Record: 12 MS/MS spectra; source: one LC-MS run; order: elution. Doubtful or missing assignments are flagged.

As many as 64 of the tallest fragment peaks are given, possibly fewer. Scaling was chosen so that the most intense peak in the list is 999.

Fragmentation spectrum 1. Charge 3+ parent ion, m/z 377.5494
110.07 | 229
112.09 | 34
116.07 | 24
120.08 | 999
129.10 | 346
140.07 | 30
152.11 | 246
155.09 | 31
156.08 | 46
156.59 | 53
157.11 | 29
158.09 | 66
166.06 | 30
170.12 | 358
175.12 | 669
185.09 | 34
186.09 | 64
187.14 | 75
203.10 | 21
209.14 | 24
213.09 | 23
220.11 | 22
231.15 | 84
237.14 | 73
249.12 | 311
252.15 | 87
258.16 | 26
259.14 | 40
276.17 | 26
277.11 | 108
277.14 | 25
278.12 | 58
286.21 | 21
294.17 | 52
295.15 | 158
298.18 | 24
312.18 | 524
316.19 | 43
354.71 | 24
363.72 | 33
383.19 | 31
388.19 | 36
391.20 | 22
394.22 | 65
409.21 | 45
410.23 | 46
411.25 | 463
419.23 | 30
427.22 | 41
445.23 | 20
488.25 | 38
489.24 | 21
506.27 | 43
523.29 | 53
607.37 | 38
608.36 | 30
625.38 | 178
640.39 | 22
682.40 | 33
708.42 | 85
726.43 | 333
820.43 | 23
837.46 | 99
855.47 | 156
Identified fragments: y1 = 175.12; y2 = 312.18; y2^2+ = 156.59; y3 = 411.25; y4 = 625.38; y5 = 726.43; y5^2+ = 363.72; y6 = 855.47; b2 = 276.17; b4 = 506.27; y1-H2O = 157.11; y1-NH3 = 158.09; y2-H2O = 294.17; y2-NH3 = 295.15; y3-NH3 = 394.22; y4-H2O = 607.37; y5-H2O = 708.42; y5-H2O^2+ = 354.71; y6-H2O = 837.46; y6-H2O^2+ = 419.23; b2-H2O = 258.16; b2-NH3 = 259.14; b3-NH3 = 388.19; b4-H2O = 488.25; int(VH-CO) = 209.14; int(VH) = 237.14; int(TK[hydroxyisobutyryl]-H2O) = 298.18; int(TK[hydroxyisobutyryl]) = 316.19; int(ETK[hydroxyisobutyryl]-H2O) = 427.22; int(ETK[hydroxyisobutyryl]) = 445.23; imm. H = 110.07; imm. R-NH3 = 112.09; imm. F = 120.08
Possible sequences:
- KFETK[hydroxyisobutyryl]VHR (0.90)
PTMs: hydroxyisobutyrylation on K5; Intensity explained: 67%; Backbone bonds with an ion: 6 of 7; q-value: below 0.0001; Protein's organism: Mus musculus

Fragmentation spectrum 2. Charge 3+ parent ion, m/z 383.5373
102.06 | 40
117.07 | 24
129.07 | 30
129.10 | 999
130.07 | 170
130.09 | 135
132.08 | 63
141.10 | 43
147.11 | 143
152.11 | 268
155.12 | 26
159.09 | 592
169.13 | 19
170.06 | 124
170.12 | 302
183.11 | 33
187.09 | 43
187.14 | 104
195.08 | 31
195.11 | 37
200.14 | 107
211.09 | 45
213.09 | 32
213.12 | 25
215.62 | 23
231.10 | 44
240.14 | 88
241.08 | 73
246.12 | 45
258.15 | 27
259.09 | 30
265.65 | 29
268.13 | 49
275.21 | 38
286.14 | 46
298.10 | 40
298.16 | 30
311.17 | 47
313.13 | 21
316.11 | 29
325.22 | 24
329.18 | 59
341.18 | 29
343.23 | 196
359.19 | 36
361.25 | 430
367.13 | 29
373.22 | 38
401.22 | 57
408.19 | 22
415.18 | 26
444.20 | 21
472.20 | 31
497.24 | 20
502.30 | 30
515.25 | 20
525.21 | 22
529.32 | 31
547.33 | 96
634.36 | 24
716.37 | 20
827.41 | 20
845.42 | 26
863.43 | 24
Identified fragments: y1 = 147.11; y2 = 361.25; y3 = 547.33; y4 = 634.36; b2 = 200.14; b3 = 329.18; b5 = 515.25; y1-H2O = 129.10; y1-NH3 = 130.09; y2-H2O = 343.23; y3-H2O = 529.32; y3-NH3^2+ = 265.65; b2-NH3 = 183.11; b3-H2O = 311.17; b5-H2O = 497.24; int(EEG-H2O) = 298.10; int(EEG) = 316.11; imm. E = 102.06; imm. W = 159.09
Possible sequences:
- AKEEGSWK[hydroxyisobutyryl]K (0.90)
PTMs: hydroxyisobutyrylation on K8; Intensity explained: 57%; Backbone bonds with an ion: 6 of 8; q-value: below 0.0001; Protein's organism: Mus musculus

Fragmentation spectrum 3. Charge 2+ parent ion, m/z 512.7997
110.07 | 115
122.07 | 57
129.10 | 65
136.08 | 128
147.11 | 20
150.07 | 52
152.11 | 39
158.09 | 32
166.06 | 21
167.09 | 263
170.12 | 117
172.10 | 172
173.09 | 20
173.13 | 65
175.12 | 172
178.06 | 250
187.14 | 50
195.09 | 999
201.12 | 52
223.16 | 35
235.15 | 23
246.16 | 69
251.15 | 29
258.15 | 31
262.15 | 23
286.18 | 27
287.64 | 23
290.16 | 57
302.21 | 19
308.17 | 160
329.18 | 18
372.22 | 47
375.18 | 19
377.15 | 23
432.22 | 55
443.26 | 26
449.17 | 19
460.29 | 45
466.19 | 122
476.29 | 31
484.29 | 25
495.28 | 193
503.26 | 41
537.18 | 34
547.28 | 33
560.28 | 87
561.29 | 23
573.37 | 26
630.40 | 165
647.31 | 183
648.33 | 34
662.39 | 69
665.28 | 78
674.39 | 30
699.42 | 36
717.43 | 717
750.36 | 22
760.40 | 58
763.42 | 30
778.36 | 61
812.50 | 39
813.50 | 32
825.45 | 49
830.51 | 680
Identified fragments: y1 = 175.12; y3 = 460.29; y4 = 573.37; y5 = 630.40; y6 = 717.43; y7 = 830.51; y8^2+ = 484.29; b2 = 195.09; b3 = 308.17; y1-NH3 = 158.09; y2-NH3 = 372.22; y3-NH3 = 443.26; y6-H2O = 699.42; y7-H2O = 812.50; b3-H2O = 290.16; a2 = 167.09; int(LS-CO) = 173.13; int(LS) = 201.12; int(HL-CO) = 223.16; int(HL) = 251.15; int(LSG) = 258.15; int(AK[hydroxyisobutyryl]) = 286.18; int(SGLA) = 329.18; imm. H = 110.07
Possible sequences:
- GHLSGLAK[hydroxyisobutyryl]R (0.90)
PTMs: hydroxyisobutyrylation on K8; Intensity explained: 61%; Backbone bonds with an ion: 7 of 8; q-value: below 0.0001; Protein's organism: Mus musculus

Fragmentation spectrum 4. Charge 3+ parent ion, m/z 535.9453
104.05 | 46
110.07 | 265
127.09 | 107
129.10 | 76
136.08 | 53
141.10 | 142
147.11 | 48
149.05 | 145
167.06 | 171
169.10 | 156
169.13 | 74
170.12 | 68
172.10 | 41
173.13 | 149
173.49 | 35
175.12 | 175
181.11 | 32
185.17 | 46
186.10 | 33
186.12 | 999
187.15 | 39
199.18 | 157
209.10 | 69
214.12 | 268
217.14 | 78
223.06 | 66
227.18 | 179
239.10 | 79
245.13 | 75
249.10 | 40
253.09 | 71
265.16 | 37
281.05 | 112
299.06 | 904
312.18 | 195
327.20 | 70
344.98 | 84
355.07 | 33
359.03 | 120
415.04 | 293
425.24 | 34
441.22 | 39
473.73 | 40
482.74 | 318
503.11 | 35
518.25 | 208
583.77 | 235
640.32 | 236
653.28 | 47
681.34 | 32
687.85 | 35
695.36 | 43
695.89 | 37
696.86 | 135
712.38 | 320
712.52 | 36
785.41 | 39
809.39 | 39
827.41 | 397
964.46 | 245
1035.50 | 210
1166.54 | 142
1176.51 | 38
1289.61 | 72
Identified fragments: y1 = 175.12; y2 = 312.18; y3 = 441.22; y5 = 712.38; y6 = 827.41; y7 = 964.46; y7^2+ = 482.74; y8 = 1035.50; y8^2+ = 518.25; y9 = 1166.54; y9^2+ = 583.77; y10^2+ = 640.32; y11^2+ = 696.86; b2 = 214.12; b3 = 327.20; y6-H2O = 809.39; y7-H2O^2+ = 473.73; y11-H2O^2+ = 687.85; a2 = 186.12; int(AH-CO) = 181.11; int(IL-CO) = 199.18; int(AH) = 209.10; int(LM-CO) = 217.14; int(IL) = 227.18; int(LM) = 245.13; int(HD) = 253.09; imm. M = 104.05; imm. H = 110.07
Possible sequences:
- NVILMAHDGK[hydroxyisobutyryl]EHR (0.90)
PTMs: hydroxyisobutyrylation on K10; Intensity explained: 60%; Backbone bonds with an ion: 10 of 12; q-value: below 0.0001; Protein's organism: Mus musculus

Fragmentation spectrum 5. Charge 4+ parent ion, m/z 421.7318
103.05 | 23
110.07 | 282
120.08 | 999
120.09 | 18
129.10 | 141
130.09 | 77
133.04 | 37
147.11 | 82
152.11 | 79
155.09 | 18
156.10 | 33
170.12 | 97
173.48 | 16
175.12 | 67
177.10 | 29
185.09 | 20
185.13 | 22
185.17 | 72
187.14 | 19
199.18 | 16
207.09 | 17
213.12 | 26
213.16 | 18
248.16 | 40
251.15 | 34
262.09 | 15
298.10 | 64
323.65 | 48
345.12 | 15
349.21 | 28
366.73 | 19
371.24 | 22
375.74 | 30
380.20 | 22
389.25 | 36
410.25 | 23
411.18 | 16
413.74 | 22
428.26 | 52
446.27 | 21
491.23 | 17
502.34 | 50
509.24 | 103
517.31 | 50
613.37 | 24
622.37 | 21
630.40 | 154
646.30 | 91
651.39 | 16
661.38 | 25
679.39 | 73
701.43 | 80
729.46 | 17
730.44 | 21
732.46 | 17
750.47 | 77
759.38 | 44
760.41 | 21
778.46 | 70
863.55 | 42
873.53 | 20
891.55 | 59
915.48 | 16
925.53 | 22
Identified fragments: y1 = 147.11; y2 = 248.16; y3 = 349.21; y4 = 509.24; y5 = 646.30; y5^2+ = 323.65; y6 = 759.38; y6^2+ = 380.20; y8 = 915.48; b8 = 925.53; y1-H2O = 129.10; y1-NH3 = 130.09; y4-H2O = 491.23; y13-NH3^2+ = 760.41; a2 = 177.10; int(VL-CO) = 185.17; int(VL) = 213.16; int(LH) = 251.15; int(C[Carbamidomethyl]T) = 262.09; int(HC[Carbamidomethyl]) = 298.10; int(K[hydroxyisobutyryl]R) = 371.24; int(LHC[Carbamidomethyl]) = 411.18; int(GK[hydroxyisobutyryl]R) = 428.26; imm. H = 110.07; imm. F = 120.08; imm. C(cam) = 133.04
Possible sequences:
- FGK[hydroxyisobutyryl]RPPGVLHC[Carbamidomethyl]TTK (0.90)
PTMs: hydroxyisobutyrylation on K3 and carbamidomethylation on C11; Intensity explained: 62%; Backbone bonds with an ion: 7 of 13; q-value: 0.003; Protein's organism: Mus musculus

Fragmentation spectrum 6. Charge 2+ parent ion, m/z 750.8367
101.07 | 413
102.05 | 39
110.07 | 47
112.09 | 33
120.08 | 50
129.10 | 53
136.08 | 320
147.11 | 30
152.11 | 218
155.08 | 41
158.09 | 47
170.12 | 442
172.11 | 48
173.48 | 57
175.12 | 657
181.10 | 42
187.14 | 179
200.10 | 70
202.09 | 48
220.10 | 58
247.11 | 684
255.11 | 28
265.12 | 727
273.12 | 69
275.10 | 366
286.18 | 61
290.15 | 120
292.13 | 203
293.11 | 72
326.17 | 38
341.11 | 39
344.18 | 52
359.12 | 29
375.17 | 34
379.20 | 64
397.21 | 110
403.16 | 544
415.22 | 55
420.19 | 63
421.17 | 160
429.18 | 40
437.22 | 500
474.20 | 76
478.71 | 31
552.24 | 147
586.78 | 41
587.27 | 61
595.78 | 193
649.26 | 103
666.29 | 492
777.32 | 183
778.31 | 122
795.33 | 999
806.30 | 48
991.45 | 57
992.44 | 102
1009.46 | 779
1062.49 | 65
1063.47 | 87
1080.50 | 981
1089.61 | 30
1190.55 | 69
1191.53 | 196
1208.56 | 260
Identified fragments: y1 = 175.12; y2 = 290.15; y3 = 437.22; y4 = 552.24; y5 = 666.29; y6 = 795.33; y7 = 1009.46; y8 = 1080.50; y9 = 1208.56; b2 = 293.11; b3 = 421.17; y1-NH3 = 158.09; y2-NH3 = 273.12; y3-NH3 = 420.19; y5-NH3 = 649.26; y6-H2O = 777.32; y6-NH3 = 778.31; y7-H2O = 991.45; y7-NH3 = 992.44; y8-H2O = 1062.49; y8-NH3 = 1063.47; y9-H2O = 1190.55; y9-NH3 = 1191.53; y9-H2O^2+ = 595.78; b2-H2O = 275.10; b3-H2O = 403.16; b4-H2O = 474.20; a1 = 102.05; a2 = 265.12; int(QA-CO) = 172.11; int(QA) = 200.10; int(AK[hydroxyisobutyryl]) = 286.18; int(YQ) = 292.13; int(K[hydroxyisobutyryl]E-H2O) = 326.17; int(K[hydroxyisobutyryl]E) = 344.18; int(AK[hydroxyisobutyryl]E-H2O) = 397.21; int(AK[hydroxyisobutyryl]E) = 415.22; imm. Q = 101.07; imm. R-NH3 = 112.09; imm. F = 120.08; imm. Y = 136.08
Possible sequences:
- EYQAK[hydroxyisobutyryl]ENDFDR (0.90)
PTMs: hydroxyisobutyrylation on K5; Intensity explained: 81%; Backbone bonds with an ion: 9 of 10; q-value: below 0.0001; Protein's organism: Mus musculus

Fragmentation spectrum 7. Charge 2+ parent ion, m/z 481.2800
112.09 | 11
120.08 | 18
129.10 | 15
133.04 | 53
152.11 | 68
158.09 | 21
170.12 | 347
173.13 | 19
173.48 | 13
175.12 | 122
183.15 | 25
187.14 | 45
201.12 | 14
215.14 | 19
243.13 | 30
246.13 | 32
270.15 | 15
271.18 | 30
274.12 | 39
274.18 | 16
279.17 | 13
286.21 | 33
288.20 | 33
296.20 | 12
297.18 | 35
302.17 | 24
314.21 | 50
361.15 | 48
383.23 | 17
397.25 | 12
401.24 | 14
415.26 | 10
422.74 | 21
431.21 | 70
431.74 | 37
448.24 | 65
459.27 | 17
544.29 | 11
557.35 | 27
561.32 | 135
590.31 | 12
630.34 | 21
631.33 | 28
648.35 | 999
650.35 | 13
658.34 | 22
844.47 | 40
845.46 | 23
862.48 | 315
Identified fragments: y1 = 175.12; y2 = 288.20; y3 = 448.24; y4 = 561.32; y5 = 648.35; y6 = 862.48; y6^2+ = 431.74; b2 = 314.21; b3 = 401.24; y1-NH3 = 158.09; y2-NH3 = 271.18; y3-NH3 = 431.21; y4-NH3 = 544.29; y5-H2O = 630.34; y5-NH3 = 631.33; y6-H2O = 844.47; y6-NH3 = 845.46; y6-H2O^2+ = 422.74; b2-H2O = 296.20; b2-NH3 = 297.18; b3-H2O = 383.23; a2 = 286.21; int(SL-CO) = 173.13; int(SL) = 201.12; int(LC[Carbamidomethyl]-CO) = 246.13; int(LC[Carbamidomethyl]) = 274.12; int(K[hydroxyisobutyryl]S-CO) = 274.18; int(K[hydroxyisobutyryl]S) = 302.17; int(SLC[Carbamidomethyl]) = 361.15; int(K[hydroxyisobutyryl]SL-H2O) = 397.25; int(K[hydroxyisobutyryl]SL) = 415.26; imm. R-NH3 = 112.09; imm. C(cam) = 133.04
Possible sequences:
- VK[hydroxyisobutyryl]SLC[Carbamidomethyl]LR (0.90)
PTMs: hydroxyisobutyrylation on K2 and carbamidomethylation on C5; Intensity explained: 78%; Backbone bonds with an ion: 6 of 6; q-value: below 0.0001; Protein's organism: Mus musculus

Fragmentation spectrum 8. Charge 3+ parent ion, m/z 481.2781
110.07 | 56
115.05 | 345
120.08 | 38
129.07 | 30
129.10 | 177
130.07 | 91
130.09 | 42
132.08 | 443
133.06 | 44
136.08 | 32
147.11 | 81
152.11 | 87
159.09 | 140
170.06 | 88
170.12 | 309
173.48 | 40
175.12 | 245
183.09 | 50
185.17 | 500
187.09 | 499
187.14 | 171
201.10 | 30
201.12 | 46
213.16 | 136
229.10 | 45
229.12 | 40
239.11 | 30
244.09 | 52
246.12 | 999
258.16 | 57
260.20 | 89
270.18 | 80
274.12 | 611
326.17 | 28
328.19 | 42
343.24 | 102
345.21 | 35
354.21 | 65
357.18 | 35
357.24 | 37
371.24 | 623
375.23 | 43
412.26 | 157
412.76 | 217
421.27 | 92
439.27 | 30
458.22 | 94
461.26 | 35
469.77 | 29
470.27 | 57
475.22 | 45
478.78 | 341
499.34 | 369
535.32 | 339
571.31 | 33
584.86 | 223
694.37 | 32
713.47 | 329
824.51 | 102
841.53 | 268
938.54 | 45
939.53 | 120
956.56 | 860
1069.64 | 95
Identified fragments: y1 = 175.12; y3 = 371.24; y4 = 499.34; y5 = 713.47; y5^2+ = 357.24; y6 = 841.53; y6^2+ = 421.27; y7 = 956.56; y7^2+ = 478.78; y8 = 1069.64; y8^2+ = 535.32; y9^2+ = 584.86; b2 = 274.12; y3-NH3 = 354.21; y6-NH3 = 824.51; y6-NH3^2+ = 412.76; y7-H2O = 938.54; y7-NH3 = 939.53; y7-H2O^2+ = 469.77; a2 = 246.12; int(VI-CO) = 185.17; int(ID-CO) = 201.12; int(VI) = 213.16; int(ID) = 229.12; int(DQ) = 244.09; int(VID) = 328.19; int(K[hydroxyisobutyryl]K) = 343.24; int(IDQ) = 357.18; int(DQK[hydroxyisobutyryl]) = 458.22; int(IDQK[hydroxyisobutyryl]) = 571.31; imm. W = 159.09
Possible sequences:
- SWVIDQK[hydroxyisobutyryl]KPVR (0.90)
PTMs: hydroxyisobutyrylation on K7; Intensity explained: 68%; Backbone bonds with an ion: 8 of 10; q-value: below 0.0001; Protein's organism: Mus musculus

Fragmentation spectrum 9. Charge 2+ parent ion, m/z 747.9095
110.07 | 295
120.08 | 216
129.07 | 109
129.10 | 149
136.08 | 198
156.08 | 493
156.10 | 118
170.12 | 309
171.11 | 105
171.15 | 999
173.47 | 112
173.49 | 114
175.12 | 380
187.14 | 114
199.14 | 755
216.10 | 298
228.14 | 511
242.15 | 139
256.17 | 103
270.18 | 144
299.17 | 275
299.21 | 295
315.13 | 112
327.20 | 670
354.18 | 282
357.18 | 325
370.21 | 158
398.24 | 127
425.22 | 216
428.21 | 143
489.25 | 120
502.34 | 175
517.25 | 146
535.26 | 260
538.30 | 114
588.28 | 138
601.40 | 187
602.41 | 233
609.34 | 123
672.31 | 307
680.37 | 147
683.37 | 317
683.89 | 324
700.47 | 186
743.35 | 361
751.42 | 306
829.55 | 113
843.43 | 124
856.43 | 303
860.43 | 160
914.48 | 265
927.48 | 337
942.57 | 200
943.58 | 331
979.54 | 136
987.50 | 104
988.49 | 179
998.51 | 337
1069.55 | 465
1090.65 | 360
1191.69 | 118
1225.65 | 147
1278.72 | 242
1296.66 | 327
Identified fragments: y1 = 156.08; y8 = 998.51; y9 = 1069.55; y11 = 1225.65; y12 = 1296.66; b2 = 199.14; b3 = 270.18; b4 = 327.20; a2 = 171.15; a4 = 299.21; int(VAG) = 228.14; int(ALG) = 242.15; int(AGVA) = 299.17; imm. H = 110.07; imm. Y = 136.08
Possible sequences:
- VVAGVATALGHK[Lactyl]YH (0.35)

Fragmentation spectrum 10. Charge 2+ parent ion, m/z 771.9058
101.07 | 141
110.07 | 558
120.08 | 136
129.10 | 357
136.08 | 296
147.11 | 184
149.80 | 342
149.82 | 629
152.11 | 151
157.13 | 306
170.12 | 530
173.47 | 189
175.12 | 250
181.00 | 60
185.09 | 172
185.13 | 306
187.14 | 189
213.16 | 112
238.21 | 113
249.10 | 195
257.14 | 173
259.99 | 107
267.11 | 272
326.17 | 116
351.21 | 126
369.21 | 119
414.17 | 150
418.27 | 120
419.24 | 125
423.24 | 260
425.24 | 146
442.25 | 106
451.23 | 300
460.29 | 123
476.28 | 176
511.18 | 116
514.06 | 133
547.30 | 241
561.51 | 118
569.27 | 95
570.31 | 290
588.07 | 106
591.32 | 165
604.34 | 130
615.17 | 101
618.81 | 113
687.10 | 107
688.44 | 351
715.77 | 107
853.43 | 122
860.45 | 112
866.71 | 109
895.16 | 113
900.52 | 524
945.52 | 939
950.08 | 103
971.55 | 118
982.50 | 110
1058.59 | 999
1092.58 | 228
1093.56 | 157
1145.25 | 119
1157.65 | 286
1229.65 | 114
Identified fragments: y1 = 147.11; y3 = 476.28; y4 = 604.34; y7 = 945.52; y8 = 1092.58; y9 = 1229.65; b2 = 185.13; b4 = 451.23; y1-H2O = 129.10; a2 = 157.13; a4 = 423.24; imm. Q = 101.07; imm. H = 110.07; imm. F = 120.08
Possible sequences:
- ALEHFPMLQK[hydroxyisobutyryl]DK (0.90)
PTMs: hydroxyisobutyrylation on K10; Intensity explained: 30%; Backbone bonds with an ion: 7 of 11; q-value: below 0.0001; Protein's organism: Mus musculus

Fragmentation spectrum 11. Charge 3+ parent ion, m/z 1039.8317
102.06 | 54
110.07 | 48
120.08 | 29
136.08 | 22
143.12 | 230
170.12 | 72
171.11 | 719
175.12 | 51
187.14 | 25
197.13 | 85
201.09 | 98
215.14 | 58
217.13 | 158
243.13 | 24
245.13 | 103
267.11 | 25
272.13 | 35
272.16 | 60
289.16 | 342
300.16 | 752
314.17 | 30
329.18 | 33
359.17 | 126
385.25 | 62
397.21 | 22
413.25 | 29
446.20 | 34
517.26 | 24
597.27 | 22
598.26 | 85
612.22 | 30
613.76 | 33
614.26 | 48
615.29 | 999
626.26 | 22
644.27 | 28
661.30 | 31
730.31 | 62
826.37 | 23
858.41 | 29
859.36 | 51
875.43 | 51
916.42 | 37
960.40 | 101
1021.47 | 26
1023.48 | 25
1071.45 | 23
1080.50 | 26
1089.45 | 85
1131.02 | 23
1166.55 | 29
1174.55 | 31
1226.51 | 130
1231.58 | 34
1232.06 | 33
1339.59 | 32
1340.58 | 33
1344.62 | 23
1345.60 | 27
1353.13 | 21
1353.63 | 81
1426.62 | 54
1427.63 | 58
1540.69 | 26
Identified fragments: y1 = 175.12; y2 = 289.16; y5 = 615.29; y6 = 730.31; y7 = 859.36; y8 = 960.40; y9 = 1089.45; y10 = 1226.51; y10^2+ = 613.76; y11 = 1339.59; y12 = 1426.62; y22^2+ = 1353.13; b2 = 171.11; b3 = 300.16; y5-H2O = 597.27; y5-NH3 = 598.26; y9-H2O = 1071.45; y11-H2O^2+ = 661.30; y22-NH3^2+ = 1344.62; a2 = 143.12; a3 = 272.16; int(AE) = 201.09; int(EI-CO) = 215.14; int(PF-CO) = 217.13; int(EI) = 243.13; int(PF) = 245.13; int(HE) = 267.11; int(AEI) = 314.17; int(NK[hydroxyisobutyryl]) = 329.18; int(PFN) = 359.17; int(PFNS) = 446.20; int(STNK[hydroxyisobutyryl]) = 517.26; imm. E = 102.06; imm. H = 110.07; imm. F = 120.08; imm. Y = 136.08; y10^2+ M+1 = 614.26; y12 M+1 = 1427.63
Possible sequences:
- VAEIPFNSTNK[hydroxyisobutyryl]YQLSIHETEDPNDNR (0.75)

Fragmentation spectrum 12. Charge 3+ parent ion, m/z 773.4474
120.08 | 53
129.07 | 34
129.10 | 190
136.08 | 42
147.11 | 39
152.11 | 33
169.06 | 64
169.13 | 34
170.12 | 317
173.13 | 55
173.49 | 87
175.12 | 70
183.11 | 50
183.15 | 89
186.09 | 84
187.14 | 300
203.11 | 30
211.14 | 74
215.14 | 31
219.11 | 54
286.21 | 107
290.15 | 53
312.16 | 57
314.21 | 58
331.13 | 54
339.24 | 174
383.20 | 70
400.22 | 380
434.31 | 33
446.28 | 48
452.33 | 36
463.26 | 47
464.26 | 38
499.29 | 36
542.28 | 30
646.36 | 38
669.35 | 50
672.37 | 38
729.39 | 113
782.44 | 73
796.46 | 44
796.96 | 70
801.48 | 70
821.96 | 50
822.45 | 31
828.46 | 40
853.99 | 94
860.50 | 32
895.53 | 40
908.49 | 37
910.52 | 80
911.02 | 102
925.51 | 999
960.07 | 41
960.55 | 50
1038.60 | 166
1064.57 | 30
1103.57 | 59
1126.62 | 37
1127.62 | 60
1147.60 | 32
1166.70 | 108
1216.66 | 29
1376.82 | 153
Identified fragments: y1 = 175.12; y4 = 446.28; y6 = 672.37; y7 = 729.39; y8 = 828.46; y9 = 925.51; y9^2+ = 463.26; y10 = 1038.60; y11 = 1166.70; y13 = 1376.82; y16^2+ = 796.46; y17^2+ = 853.99; y18^2+ = 910.52; y19^2+ = 960.07; b2 = 186.09; b3 = 400.22; b4 = 499.29; y9-NH3 = 908.49; b2-NH3 = 169.06; b3-NH3 = 383.20; int(GA) = 129.07; int(PI-CO) = 183.15; int(TL-CO) = 187.14; int(PI) = 211.14; int(TL) = 215.14; int(K[hydroxyisobutyryl]V-CO) = 286.21; int(K[hydroxyisobutyryl]V) = 314.21; int(DSGA) = 331.13; int(PIK) = 339.24; int(PIKI) = 452.33; y16^2+ M+1 = 796.96
Possible sequences:
- GQK[hydroxyisobutyryl]VLDSGAPIKIPVGPETLGR (0.90)
PTMs: hydroxyisobutyrylation on K3; Intensity explained: 65%; Backbone bonds with an ion: 14 of 21; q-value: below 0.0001; Protein's organism: Mus musculus

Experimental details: The specimen is from Mus musculus. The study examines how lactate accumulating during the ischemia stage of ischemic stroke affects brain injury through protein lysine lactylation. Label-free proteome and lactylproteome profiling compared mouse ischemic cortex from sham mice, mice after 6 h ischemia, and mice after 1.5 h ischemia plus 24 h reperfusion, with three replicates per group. The sample was digested using trypsin. Acquired on Q Exactive Plus with HCD.